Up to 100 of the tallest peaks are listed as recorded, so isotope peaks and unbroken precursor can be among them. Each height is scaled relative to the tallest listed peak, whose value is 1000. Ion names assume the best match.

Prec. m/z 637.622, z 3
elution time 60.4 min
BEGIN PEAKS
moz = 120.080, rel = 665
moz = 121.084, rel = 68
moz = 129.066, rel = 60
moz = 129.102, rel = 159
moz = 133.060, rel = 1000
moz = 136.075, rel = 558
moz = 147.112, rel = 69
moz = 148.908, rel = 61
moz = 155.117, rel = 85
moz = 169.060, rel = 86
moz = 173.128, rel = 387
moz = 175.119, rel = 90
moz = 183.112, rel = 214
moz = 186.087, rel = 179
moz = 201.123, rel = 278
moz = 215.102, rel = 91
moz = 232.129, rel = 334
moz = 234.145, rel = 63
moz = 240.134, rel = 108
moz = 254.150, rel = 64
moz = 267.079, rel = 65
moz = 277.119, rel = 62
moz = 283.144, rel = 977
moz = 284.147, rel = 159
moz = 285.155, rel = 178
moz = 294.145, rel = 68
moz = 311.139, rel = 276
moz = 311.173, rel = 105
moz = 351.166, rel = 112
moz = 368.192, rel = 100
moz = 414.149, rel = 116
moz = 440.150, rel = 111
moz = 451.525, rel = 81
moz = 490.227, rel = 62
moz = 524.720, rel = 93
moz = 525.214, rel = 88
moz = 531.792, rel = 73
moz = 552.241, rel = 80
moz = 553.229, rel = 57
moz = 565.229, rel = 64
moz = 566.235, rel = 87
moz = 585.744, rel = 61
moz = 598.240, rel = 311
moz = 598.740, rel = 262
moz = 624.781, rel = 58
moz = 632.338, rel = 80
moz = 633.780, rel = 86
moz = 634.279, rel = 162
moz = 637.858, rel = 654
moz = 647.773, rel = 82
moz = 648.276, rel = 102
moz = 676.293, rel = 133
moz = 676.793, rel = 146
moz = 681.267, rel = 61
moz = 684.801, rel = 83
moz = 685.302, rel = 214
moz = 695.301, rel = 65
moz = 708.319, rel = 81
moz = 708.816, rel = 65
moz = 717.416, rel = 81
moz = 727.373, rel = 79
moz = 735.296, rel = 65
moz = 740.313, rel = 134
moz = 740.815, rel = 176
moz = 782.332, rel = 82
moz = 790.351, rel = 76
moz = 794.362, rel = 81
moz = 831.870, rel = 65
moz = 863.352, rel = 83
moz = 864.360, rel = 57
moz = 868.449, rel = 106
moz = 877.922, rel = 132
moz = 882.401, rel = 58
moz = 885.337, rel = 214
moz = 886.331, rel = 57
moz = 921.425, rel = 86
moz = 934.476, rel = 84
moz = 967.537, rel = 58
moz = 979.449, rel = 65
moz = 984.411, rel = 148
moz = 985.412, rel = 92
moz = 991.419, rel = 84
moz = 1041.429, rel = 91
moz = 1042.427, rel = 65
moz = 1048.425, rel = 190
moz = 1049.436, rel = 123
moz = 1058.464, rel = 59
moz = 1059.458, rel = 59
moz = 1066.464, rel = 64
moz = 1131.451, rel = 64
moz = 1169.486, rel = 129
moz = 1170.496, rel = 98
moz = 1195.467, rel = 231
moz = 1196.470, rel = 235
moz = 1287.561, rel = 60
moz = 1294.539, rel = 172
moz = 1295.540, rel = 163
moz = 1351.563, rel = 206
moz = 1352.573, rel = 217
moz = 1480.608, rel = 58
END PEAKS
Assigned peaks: 133.060 is y1 +N | 232.129 is y2 +V | 882.401 is y17 2+ | 311.139 is b2 +FY | 414.149 is b3 +C | 598.240 is b5 +SP | 735.296 is b6 +H | 863.352 is b7 +Q | 991.419 is b9 +GA | 1048.425 is b10 +G | 524.720 is b10 2+ | 1195.467 is b11 +M[+15.9949] | 1294.539 is b12 +V | 647.773 is b12 2+ | 1351.563 is b13 +G | 676.293 is b13 2+ | 740.313 is b14 2+ +Q | 215.102 is y2-NH3 | 1287.561 is b13-CH4SO | 831.870 is b16-NH3 2+ | 283.144 is a2 | 129.066 is internal GA | 173.128 is internal VT-CO | 183.112 is internal VT-H2O | 186.087 is internal QG | 201.123 is internal VT | 267.079 is internal YC | 285.155 is internal VGQ | 120.080 is Imm-F | 136.075 is Imm-Y | 121.084 is Imm-F isotope | 284.147 is a2 isotope | 648.276 is b12 2+ isotope | 676.793 is b13 2+ isotope | 740.815 is b14 2+ isotope | 864.360 is b7 isotope | 1049.436 is b10 isotope | 1196.470 is b11 isotope | 1295.540 is b12 isotope | 1352.573 is b13 isotope
Sequence: FYCSPHQGAGM[+15.9949]VGQVTVN (0.99)
Modified residues: oxidation on M11 | Calculated mass: 1909.8451 Da | Intensity explained: 59% | Backbone bonds with an ion: 14 of 17 | From protein: Plastocyanin, chloroplastic (PETE, P16002) | Location: 151-168 | Species: Pisum sativum | Precursor neutral mass: 1909.844 Da

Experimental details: The analysed material came from Lathyrus oleraceus. The protease here was trypsin. Data acquired on Orbitrap Eclipse.